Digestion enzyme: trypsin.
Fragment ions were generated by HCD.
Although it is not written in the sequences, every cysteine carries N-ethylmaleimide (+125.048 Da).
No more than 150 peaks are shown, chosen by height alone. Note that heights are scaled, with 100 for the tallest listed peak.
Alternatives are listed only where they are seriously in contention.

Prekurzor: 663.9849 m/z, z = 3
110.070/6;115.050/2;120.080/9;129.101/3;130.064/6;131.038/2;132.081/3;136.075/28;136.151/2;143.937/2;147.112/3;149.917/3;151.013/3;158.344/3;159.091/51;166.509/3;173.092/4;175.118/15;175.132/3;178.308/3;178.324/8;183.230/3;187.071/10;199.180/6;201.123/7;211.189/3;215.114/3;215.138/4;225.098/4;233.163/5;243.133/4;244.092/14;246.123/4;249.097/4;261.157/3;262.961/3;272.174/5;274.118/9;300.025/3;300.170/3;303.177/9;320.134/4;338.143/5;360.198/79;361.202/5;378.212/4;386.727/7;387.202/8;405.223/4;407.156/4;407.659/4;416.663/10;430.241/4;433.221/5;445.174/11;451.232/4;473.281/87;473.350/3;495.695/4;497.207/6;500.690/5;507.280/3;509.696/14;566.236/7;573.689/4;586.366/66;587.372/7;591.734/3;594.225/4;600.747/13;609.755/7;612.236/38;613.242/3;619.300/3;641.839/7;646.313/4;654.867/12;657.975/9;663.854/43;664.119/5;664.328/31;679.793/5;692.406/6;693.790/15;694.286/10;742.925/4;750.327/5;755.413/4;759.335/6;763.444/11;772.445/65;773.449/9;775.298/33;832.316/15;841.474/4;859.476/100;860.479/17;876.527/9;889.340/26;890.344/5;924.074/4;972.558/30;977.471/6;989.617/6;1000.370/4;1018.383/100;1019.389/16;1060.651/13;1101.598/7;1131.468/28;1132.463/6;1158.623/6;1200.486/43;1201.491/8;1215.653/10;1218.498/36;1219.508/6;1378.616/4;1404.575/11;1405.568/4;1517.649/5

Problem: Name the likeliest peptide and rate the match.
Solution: HSGSQDYGGELSWLIGQR
Estimated confidence: 0.99

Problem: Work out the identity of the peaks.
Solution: 110.070 [imm H] | 115.050 [GG internal] | 136.075 [imm Y] | 159.091 [imm W] | 175.118 [y1] | 187.071 [GE internal] | 201.123 [LS internal] | 215.138 [EL-CO internal] | 225.098 [b2] | 243.133 [EL internal] | 244.092 [QD internal] | 246.123 [SW-CO internal] | 272.174 [WL-CO internal] | 274.118 [SW internal] | 300.170 [WL internal] | 303.177 [y2] | 360.198 [y3] | 361.202 [y3 iso1] | 378.212 [y6-NH3^2+] | 386.727 [y6^2+] | 387.202 [LSW internal] | 407.156 [QDY internal] | 416.663 [b8^2+] | 430.241 [y7^2+] | 445.174 [b9^2+] | 473.281 [y4] | 497.207 [b5] | 500.690 [b10-H2O^2+] | 509.696 [b10^2+] | 566.236 [b11^2+] | 586.366 [y5] | 587.372 [y5 iso1] | 594.225 [b6-H2O] | 600.747 [b12-H2O^2+] | 609.755 [b12^2+] | 612.236 [b6] | 613.242 [b6 iso1] | 657.975 [prec-H2O^3+] | 693.790 [b13-H2O^2+] | 694.286 [b13-H2O^2+ iso1] | 750.327 [b14-H2O^2+] | 755.413 [y6-NH3] | 759.335 [b14^2+] | 772.445 [y6] | 773.449 [y6 iso1] | 775.298 [b7] | 832.316 [b8] | 859.476 [y7] | 860.479 [y7 iso1] | 889.340 [b9] | 890.344 [b9 iso1] | 972.558 [y8] | 1000.370 [b10-H2O] | 1018.383 [b10] | 1019.389 [b10 iso1] | 1101.598 [y9] | 1131.468 [b11] | 1132.463 [b11 iso1] | 1158.623 [y10] | 1200.486 [b12-H2O] | 1201.491 [b12-H2O iso1] | 1215.653 [y11] | 1218.498 [b12] | 1219.508 [b12 iso1] | 1404.575 [b13] | 1405.568 [b13 iso1] | 1517.649 [b14]

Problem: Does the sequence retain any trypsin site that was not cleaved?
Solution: There are none.

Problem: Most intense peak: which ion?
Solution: The annotation at m/z 1018.383 is b10, which stands for the first 10 residues (HSGSQDYGGE), charge 1+.